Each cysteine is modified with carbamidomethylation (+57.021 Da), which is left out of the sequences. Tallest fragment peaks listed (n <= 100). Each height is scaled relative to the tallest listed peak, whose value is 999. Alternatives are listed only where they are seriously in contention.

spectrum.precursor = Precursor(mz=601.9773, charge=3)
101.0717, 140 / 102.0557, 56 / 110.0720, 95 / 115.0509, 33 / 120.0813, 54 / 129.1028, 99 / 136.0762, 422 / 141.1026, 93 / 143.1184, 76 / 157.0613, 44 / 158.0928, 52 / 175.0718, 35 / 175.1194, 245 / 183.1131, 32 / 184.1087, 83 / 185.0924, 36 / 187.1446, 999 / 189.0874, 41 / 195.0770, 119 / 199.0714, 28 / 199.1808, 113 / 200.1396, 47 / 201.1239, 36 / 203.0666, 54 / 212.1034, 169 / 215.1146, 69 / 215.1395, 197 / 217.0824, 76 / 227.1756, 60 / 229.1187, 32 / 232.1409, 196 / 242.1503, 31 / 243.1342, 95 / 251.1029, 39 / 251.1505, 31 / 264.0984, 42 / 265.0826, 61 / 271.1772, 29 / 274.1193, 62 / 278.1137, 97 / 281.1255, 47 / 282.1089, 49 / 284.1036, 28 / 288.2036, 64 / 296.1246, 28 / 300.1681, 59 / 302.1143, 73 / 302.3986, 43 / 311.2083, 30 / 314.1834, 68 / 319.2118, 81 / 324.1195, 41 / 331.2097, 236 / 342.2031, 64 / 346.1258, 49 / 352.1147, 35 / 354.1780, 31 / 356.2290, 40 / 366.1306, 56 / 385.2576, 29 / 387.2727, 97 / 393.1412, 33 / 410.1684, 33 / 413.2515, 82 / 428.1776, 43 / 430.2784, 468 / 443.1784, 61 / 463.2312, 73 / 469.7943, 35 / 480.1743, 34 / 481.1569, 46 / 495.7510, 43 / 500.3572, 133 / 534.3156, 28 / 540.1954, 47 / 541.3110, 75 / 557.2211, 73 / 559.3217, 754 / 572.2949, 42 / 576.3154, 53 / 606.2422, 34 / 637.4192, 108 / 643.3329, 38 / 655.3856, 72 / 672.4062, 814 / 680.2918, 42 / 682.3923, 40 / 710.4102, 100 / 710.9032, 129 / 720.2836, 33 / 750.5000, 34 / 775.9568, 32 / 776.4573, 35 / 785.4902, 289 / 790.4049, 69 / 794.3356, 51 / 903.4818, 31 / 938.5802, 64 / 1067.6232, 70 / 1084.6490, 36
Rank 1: NPSEEYGK[GG]ILEVVGR - high
Modifications: a diglycine remnant of ubiquitin on K8; Molecular formula: C78H126N22O27; Theoretical neutral mass: 1802.9163 Da; Mass error: -3.4 ppm; Explained intensity: 60%; Bonds covered: 11 of 14; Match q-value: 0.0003; Species: Homo sapiens; Observed mass: 1802.910 Da; Order not fixed by the main ion series: N1-P2, S3-E4, G7-K8
Fragment matches:
mz,ion
102.0557,E immonium
136.0762,Y immonium
158.0928,y1-NH3
175.1194,y1
184.1087,a2
185.0924,int(PS)
189.0874,int(SE-CO)
195.0770,b2-NH3
199.0714,int(SE-H2O)
199.1808,int(IL-CO)
201.1239,int(EV-CO)
212.1034,b2
215.1146,y2-NH3
215.1395,int(LE-CO)
217.0824,int(SE)
227.1756,int(IL)
229.1187,int(EV)
232.1409,y2
243.1342,int(LE)
281.1255,b3-H2O
282.1089,b3-NH3
300.1681,int(GK[GG])
314.1834,y3-NH3
331.2097,y3
342.2031,int(LEV)
346.1258,int(SEE)
356.2290,int(K[GG]I)
410.1684,b4-H2O
413.2515,y4-NH3
428.1776,b4
430.2784,y4
443.1784,int(PSEE)
463.2312,int(YGK[GG])
534.3156,y9-NH3 2+
540.1954,b5-NH3
541.3110,y5-H2O
557.2211,b5
559.3217,y5
576.3154,int(YGK[GG]I)
606.2422,int(PSEEY)
655.3856,y6-NH3
672.4062,y6
720.2836,b6
785.4902,y7
1067.6232,y9-NH3
1084.6490,y9

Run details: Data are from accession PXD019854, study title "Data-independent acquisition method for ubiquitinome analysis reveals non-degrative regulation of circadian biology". The sample was obtained from Homo sapiens. Sample conditions: strain: U2OS; material: cells; treatment: MG132 (proteasome inhibitor); dose: 10 µM; time: 4 h; medium: DMEM with 10% fetal bovine serum; extract: diGly (K-ε-GG) antibody enrichment; fraction: pool P2. Enzyme used for proteolysis: trypsin. Mass spectrometer: Q Exactive. Fragmentation method: HCD.